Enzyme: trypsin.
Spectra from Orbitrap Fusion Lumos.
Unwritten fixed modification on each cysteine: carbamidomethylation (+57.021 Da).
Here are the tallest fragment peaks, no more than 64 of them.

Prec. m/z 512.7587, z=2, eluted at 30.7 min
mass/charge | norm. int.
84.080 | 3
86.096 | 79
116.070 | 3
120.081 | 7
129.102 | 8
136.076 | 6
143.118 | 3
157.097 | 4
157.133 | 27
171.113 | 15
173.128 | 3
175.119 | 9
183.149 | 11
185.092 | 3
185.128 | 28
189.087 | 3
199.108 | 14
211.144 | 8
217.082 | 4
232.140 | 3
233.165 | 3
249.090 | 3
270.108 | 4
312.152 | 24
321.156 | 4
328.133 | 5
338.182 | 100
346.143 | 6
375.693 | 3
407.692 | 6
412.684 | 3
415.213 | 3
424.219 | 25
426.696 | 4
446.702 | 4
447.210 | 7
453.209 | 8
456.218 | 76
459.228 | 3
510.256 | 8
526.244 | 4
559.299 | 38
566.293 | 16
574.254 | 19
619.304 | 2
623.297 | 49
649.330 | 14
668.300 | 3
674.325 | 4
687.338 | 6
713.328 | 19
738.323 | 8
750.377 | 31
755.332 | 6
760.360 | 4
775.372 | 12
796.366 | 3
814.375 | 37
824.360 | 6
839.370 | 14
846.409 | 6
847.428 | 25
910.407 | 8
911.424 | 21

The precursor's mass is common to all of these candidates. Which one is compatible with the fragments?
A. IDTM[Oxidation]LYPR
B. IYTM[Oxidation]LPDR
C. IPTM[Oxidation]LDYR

C

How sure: 99%
What each peak is: 86.096 = imm L/I; 136.076 = imm Y; 171.113 = internal PT-CO; 175.119 = y(1); 183.149 = a(2); 199.108 = internal PT; 211.144 = b(2); 249.090 = internal TM[Oxidation]; 321.156 = y(2)-NH3; 328.133 = internal PTM[Oxidation]-H2O; 338.182 = y(2); 346.143 = internal PTM[Oxidation]; 375.693 = y(6)-CH4SO++; 407.692 = y(6)++; 424.219 = y(7)-CH4SO++; 447.210 = y(7)-H2O++; 453.209 = y(3); 456.218 = y(7)++; 459.228 = b(4); 566.293 = y(4); 574.254 = internal PTM[Oxidation]LD; 649.330 = y(5)-CH4SO; 687.338 = b(6); 713.328 = y(5); 750.377 = y(6)-CH4SO; 796.366 = y(6)-H2O; 814.375 = y(6); 847.428 = y(7)-CH4SO; 911.424 = y(7)